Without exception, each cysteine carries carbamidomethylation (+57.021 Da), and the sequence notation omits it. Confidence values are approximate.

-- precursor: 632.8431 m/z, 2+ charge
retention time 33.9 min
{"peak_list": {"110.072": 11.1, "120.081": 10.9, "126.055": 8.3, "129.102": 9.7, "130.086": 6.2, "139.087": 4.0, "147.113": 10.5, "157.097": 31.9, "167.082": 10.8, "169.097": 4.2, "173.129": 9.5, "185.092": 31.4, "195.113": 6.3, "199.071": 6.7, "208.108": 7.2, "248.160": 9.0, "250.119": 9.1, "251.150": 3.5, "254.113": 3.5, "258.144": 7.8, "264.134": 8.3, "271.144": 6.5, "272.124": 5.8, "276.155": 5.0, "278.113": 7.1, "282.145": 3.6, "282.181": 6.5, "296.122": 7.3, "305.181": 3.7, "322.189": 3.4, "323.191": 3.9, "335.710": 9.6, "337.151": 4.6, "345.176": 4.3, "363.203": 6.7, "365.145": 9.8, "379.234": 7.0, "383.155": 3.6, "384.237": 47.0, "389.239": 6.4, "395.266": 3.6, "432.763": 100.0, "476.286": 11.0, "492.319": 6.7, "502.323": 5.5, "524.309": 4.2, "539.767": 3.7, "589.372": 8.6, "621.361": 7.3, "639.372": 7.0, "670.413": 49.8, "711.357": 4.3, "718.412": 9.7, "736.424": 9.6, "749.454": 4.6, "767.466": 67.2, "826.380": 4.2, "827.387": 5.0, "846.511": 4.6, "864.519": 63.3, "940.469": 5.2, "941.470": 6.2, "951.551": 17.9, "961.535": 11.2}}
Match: [Acetyl]-SSPSPPPALLEK [firm, 99%]
Chemical formula: C57H93N13O19; Precursor error: +0.5 ppm; Backbone bonds with an ion: 8 of 11; Source protein: Beta-Ala-His dipeptidase (CNDP1, Q96KN2); Protein positions: 26-37; Species: Homo sapiens; Precursor neutral mass: 1263.672 Da; Stretches of unproven order: S1-P3, P7-A8
Fragment ions:
432.763,y8++
767.466,y7
864.519,y8
670.413,y6
384.237,y7++
157.097,int(SP-CO)
185.092,int(SP)
951.551,y9
476.286,int(PPPAL)
167.082,int(SP-H2O)
147.113,y1
129.102,y1-H2O
335.710,y6++
589.372,int(PPPALL)
264.134,int(PSP-H2O)
258.144,y2-H2O
296.122,b3-H2O
621.361,int(PPALLE)
379.234,int(PPAL)
363.203,int(PPPA)
492.319,int(PPALL)
199.071,b2-H2O
282.181,int(PAL)
389.239,y3
195.113,int(PP)
130.086,y1-NH3
272.124,int(SPS)
502.323,y4
276.155,y2
749.454,y7-H2O
846.511,y8-H2O
169.097,int(PA)
524.309,int(PALLE)
383.155,b4-H2O
282.145,int(PSP)
395.266,int(PALL)
254.113,int(SPS-H2O)

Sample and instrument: Organism of origin: Homo sapiens. Which fragmentation method? HCD.